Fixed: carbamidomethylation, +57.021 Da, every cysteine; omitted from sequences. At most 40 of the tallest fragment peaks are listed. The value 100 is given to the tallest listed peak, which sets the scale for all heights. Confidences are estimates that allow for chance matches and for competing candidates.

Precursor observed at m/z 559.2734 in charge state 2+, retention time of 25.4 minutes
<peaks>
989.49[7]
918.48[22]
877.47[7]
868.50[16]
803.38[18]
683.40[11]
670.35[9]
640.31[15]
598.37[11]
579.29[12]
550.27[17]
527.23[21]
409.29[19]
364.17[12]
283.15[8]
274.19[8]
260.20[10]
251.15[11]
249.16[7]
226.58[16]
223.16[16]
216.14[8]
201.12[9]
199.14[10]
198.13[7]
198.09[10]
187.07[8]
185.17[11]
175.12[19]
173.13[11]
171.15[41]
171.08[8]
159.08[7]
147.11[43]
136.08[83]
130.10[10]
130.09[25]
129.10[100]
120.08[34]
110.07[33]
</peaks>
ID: QSVYIYGCK (secure)
Formula: C50H76N12O15S | Theoretical neutral mass: 1116.5274 Da | Error: +4.4 ppm | Intensity explained: 47% | Measured neutral mass: 1116.532 Da
Peak annotations:
<peaks>
989.49[7] y8
918.48[22] ?
877.47[7] ?
868.50[16] ?
803.38[18] y6
683.40[11] ?
670.35[9] ?
640.31[15] y5
598.37[11] ?
579.29[12] ?
550.27[17] precursor-H2O++
527.23[21] y4
409.29[19] ?
364.17[12] y3
283.15[8] ?
274.19[8] ?
260.20[10] ?
251.15[11] ?
249.16[7] ?
226.58[16] ?
223.16[16] ?
216.14[8] ?
201.12[9] ?
199.14[10] ?
198.13[7] ?
198.09[10] b2-H2O
187.07[8] ?
185.17[11] ?
175.12[19] ?
173.13[11] ?
171.15[41] ?
171.08[8] ?
159.08[7] ?
147.11[43] y1
136.08[83] immonium Y
130.10[10] ?
130.09[25] y1-NH3
129.10[100] y1-H2O
120.08[34] ?
110.07[33] ?
</peaks>

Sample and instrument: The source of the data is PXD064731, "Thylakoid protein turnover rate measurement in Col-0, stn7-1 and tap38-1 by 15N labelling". Organism: Arabidopsis thaliana. Experimental condition: strain: Col-0; genotype: wild type; treatment: 15N metabolic labelling. The protease used was trypsin. For these measurements the instrument was Orbitrap Exploris 240 and fragmentation was done by HCD.